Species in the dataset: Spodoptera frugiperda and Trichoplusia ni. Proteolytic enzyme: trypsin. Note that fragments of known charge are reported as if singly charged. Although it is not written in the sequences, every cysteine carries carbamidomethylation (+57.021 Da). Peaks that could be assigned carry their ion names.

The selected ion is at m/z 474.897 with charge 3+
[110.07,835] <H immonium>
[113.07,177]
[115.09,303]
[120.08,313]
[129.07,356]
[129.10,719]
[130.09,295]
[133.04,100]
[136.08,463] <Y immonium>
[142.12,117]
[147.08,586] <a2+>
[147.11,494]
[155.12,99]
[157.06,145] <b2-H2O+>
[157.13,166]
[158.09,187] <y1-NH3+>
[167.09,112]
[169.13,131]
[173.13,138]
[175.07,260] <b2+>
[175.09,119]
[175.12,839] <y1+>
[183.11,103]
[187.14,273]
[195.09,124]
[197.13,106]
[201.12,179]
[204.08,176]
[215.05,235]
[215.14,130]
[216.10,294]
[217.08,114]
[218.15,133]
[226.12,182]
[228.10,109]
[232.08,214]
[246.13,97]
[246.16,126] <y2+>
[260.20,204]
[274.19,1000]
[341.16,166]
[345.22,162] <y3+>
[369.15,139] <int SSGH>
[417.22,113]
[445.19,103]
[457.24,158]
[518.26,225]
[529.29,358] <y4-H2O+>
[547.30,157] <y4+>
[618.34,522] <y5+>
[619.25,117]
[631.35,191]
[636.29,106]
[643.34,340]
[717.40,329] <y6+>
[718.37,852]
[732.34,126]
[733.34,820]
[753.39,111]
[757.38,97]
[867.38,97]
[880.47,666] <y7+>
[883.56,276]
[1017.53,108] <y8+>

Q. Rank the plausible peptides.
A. SSSSGHYVAW(ox)VAR - very likely, 90%